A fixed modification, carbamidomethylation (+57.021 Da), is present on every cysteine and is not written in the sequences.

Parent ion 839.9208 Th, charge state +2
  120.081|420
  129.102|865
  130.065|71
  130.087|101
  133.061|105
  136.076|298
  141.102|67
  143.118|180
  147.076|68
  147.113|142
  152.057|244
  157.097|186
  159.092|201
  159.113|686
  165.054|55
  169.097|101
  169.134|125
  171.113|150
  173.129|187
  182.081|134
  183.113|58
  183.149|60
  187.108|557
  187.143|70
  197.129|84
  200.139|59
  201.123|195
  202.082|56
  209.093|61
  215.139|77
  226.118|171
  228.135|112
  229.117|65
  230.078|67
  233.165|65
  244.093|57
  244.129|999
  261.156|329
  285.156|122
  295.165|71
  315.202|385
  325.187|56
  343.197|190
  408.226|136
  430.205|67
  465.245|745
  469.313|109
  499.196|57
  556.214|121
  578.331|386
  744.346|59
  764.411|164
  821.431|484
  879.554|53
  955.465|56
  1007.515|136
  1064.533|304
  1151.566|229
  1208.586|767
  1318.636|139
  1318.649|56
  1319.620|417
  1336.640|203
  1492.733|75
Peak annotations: 147.113 -> y(1) +K, 261.156 -> y(2) +N, 408.226 -> y(3) +F, 465.245 -> y(4) +G, 578.331 -> y(5) +L, 764.411 -> y(6) +W, 821.431 -> y(7) +G, 1007.515 -> y(8) +W, 1064.533 -> y(9) +G, 1151.566 -> y(10) +S, 1208.586 -> y(11) +G, 1336.640 -> y(12) +Q, 1492.733 -> y(14) +GV, 187.108 -> b(2) +SV, 244.129 -> b(3) +G, 343.197 -> b(4) +V, 129.102 -> y(1)-18, 130.087 -> y(1)-17, 1318.636 -> y(12)-18, 1319.620 -> y(12)-17, 169.097 -> b(2)-18, 226.118 -> b(3)-18, 325.187 -> b(4)-18, 159.113 -> a(2), 315.202 -> a(4), 143.118 -> internal LG-28, 157.097 -> internal VG, 171.113 -> internal LG, 200.139 -> internal VQ-28, 202.082 -> internal GSG, 228.135 -> internal VQ, 285.156 -> internal GVQ, 120.081 -> immonium F, 159.092 -> immonium W
Putative IDs:
- SVGVQGSGWGWLGFNK [99%]
Mods: none | Calculated mass: 1677.8263 Da | Precursor mass error: +0.4 ppm | Matched intensity: 78% | Species: Mus musculus | Neutral mass: 1677.827 Da

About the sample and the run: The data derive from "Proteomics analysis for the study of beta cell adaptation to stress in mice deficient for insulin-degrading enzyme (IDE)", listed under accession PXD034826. The sample was prepared from Mus musculus. Experimental condition: strain: NOD; material: pancreatic islets. The digestion used trypsin. Mass spectrometer: timsTOF. The peak lists were processed by MaxQuant, which moves fragments of known charge to their 1+ m/z.